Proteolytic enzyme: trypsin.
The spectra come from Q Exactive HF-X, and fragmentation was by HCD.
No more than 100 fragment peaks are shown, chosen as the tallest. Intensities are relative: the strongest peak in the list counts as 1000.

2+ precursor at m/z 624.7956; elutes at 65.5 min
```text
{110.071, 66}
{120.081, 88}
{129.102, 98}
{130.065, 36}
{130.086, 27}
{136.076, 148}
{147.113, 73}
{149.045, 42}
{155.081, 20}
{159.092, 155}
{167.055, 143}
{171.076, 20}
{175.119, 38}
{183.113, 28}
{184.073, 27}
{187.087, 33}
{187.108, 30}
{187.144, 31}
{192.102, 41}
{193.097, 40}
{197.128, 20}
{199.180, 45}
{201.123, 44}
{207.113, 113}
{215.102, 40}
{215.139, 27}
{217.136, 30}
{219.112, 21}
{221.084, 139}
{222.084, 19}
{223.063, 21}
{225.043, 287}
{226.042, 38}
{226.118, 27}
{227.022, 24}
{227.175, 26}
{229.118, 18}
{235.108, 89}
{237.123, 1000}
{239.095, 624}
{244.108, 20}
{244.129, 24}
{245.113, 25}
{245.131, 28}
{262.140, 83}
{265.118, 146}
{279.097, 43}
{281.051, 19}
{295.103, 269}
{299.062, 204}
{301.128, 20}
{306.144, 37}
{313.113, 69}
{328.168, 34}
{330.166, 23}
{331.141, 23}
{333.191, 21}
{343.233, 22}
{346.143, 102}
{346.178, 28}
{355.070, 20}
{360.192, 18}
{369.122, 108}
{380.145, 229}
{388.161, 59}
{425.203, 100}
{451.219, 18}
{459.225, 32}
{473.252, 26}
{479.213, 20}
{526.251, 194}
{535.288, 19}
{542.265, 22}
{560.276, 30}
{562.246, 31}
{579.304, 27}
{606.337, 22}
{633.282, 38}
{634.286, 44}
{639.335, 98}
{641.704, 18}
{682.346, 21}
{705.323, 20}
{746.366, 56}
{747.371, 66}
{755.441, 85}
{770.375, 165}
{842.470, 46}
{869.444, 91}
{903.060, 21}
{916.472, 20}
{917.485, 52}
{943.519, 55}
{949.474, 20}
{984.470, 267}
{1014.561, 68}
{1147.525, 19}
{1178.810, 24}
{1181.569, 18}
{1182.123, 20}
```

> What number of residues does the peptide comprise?
10 residues in total.

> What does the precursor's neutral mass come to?
By the relation M = (m/z − 1.00728) × 2, M is 1247.577 Da.

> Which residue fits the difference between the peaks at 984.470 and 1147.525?
The residue matching the gap of 163.055 is tyrosine (Y), residue mass 163.063.

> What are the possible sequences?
{"TYDVMITYDK": "confident"}

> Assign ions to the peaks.
m/z 129.102: y1-H2O
m/z 130.086: y1-NH3
m/z 136.076: immonium Y
m/z 147.113: y1
m/z 237.123: a2
m/z 244.129: y2-H2O
m/z 245.113: y2-NH3
m/z 262.140: y2
m/z 265.118: b2
m/z 328.168: internal MIT-H2O
m/z 346.143: internal DVM
m/z 346.178: internal MIT
m/z 380.145: b3
m/z 425.203: y3
m/z 451.219: a4
m/z 459.225: internal DVMI
m/z 479.213: b4
m/z 526.251: y4
m/z 639.335: y5
m/z 705.323: b6-H2O
m/z 770.375: y6
m/z 869.444: y7
m/z 984.470: y8
m/z 1147.525: y9
Likely also present: SGWGIIAGDQDK, charge 2, m/z 623.81; its peaks: b3 331.141, b4 388.161, y5 562.246, y6 633.282, y7 746.366, y9 916.472